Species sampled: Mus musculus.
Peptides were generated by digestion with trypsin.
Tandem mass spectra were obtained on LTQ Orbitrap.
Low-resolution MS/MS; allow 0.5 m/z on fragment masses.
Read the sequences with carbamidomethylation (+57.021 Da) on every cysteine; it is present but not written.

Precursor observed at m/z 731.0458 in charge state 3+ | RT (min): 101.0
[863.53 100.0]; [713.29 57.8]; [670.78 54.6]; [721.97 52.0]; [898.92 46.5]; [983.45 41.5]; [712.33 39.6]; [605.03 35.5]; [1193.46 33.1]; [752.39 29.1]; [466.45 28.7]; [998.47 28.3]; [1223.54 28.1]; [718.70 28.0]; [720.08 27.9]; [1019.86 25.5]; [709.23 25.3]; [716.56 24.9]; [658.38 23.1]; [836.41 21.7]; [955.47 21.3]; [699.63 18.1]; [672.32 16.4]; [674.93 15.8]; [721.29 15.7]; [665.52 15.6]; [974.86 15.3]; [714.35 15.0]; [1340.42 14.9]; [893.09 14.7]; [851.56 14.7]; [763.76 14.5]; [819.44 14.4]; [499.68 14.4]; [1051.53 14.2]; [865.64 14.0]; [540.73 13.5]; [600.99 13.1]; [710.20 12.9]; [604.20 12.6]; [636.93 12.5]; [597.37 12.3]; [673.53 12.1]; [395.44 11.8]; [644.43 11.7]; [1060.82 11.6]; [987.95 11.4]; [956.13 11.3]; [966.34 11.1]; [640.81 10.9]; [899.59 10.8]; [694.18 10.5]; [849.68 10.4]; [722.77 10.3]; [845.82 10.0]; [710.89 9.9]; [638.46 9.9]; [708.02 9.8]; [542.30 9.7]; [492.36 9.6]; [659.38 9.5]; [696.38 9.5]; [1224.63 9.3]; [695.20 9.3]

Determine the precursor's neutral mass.
From (m/z − 1.00728) × 3 we get 2190.116 Da.

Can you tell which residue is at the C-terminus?
Lysine (K).

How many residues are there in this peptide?
Residue count: 19.

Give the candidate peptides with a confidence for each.
LGVENCYFPIFVSQAALEK[Label:13C(6)]
Assignment confidence: confident, 99%

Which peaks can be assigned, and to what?
* 863.53 = b15^2
* 670.78 = b11^2
* 898.92 = b16^2
* 983.45 = b8
* 605.03 = y11^2
* 1193.46 = b10
* 752.39 = y7
* 466.45 = y4
* 998.47 = y9
* 836.41 = b7
* 955.47 = b17^2 or a8
* 665.52 = y6
* 851.56 = y8
* 499.68 = y9^2
* 540.73 = b9^2
* 597.37 = b10^2
* 395.44 = y3
* 966.34 = b8-NH3

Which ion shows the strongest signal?
What appears at m/z 863.53 is b15^2, namely the first 15 residues (LGVENCYFPIFVSQA), charge 2+.